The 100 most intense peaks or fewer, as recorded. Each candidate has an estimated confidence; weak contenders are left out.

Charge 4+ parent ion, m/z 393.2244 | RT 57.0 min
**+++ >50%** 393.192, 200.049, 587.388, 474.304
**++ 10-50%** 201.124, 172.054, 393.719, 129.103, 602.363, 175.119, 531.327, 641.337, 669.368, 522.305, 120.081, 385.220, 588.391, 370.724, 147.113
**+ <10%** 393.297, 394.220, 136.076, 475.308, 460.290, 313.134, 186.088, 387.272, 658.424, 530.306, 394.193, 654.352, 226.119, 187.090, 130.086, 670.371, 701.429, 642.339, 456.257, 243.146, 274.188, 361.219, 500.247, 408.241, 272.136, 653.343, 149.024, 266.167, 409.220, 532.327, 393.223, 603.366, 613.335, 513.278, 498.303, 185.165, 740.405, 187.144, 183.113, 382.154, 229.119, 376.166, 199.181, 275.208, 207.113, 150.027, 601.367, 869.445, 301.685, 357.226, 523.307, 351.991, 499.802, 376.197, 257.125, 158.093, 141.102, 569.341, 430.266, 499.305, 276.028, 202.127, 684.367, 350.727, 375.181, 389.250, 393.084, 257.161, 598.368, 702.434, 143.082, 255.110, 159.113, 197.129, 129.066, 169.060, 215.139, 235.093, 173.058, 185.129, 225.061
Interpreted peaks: y1 +K = 147.113; y2 +K = 275.208; y3 +N = 389.250; y4 +A = 460.290; y5 +A = 531.327; y5^2 = 266.167; y6 +A = 602.363; y6^2 = 301.685; y7 +V = 701.429; b2 +DL = 229.119; b4 +DR = 500.247; b5 +I = 613.335; b6 +A = 684.367; b8 +GQ = 869.445; y1-H2O = 129.103; y1-NH3 = 130.086; a2 = 201.124; precursor^4 = 393.223; int AGQ = 257.125; int LDR = 385.220; int DRIA = 456.257; int LDRI = 498.303; a2+i = 202.127; int LDRI+i = 499.305; y5+i = 532.327; y6+i = 603.366; y7+i = 702.434
Ranked matches:
#1 DLDRIAGQVAAANKK - 0.99
Mods: none; Molecular formula: C66H116N22O22; Mass error: +3.2 ppm; Bonds covered: 11 of 14; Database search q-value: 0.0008; Source protein: Small ribosomal subunit protein eS19 (RPS19, P39019); Protein's organism: Homo sapiens; Neutral mass: 1568.868 Da

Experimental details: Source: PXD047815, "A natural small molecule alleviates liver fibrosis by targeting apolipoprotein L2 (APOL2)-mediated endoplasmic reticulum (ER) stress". Derived from Homo sapiens. Sample details: strain: LX-2; material: cell lysate; treatment: TGF-β1. The sample was digested using trypsin. The spectra come from Q Exactive, and fragmentation was by HCD.